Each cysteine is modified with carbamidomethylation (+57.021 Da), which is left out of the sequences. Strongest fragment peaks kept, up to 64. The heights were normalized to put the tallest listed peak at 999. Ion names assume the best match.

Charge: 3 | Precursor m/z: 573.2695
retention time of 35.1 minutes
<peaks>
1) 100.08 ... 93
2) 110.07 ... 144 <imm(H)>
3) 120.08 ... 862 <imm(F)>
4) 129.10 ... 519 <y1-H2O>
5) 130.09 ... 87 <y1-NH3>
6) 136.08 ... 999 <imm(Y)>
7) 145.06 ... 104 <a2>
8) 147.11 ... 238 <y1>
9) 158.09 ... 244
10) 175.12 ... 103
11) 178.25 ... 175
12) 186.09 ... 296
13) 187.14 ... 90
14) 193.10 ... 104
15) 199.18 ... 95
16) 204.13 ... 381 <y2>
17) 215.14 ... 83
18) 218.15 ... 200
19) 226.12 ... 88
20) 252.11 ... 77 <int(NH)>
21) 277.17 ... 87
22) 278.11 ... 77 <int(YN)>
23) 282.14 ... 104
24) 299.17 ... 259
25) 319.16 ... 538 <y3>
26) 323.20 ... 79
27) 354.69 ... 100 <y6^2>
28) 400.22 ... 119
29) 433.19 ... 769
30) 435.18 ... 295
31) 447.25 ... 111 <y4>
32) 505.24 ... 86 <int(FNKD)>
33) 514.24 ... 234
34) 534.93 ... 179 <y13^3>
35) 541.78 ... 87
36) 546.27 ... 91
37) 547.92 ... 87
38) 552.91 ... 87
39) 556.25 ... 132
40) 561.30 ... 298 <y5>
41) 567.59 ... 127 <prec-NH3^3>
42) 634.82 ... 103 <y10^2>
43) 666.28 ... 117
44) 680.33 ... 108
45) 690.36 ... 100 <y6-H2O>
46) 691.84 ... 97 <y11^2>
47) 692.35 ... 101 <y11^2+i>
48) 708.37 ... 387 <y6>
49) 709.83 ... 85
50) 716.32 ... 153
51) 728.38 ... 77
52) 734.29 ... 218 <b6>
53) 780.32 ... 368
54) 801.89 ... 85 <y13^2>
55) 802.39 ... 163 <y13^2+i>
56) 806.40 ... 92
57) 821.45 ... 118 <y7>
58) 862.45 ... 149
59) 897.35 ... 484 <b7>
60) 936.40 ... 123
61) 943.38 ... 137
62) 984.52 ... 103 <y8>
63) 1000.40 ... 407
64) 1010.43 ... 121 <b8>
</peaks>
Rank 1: DGYNHFYLFNKDGK
Match confidence: 99%
Calculated monoisotopic mass: 1716.7896 Da; Bond coverage: 11 of 13; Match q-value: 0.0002; Observed mass: 1716.787 Da

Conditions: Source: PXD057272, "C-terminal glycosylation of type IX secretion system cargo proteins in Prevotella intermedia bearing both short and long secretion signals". The material is from Prevotella intermedia ATCC 25611 = DSM 20706. Sample details: strain: ATCC 25611; medium: brain-heart infusion and tryptic soy broth with hemin, vitamin K and cysteine; time: 24 h growth. The proteins were cleaved with trypsin. Acquisition: HCD on Orbitrap Fusion Lumos.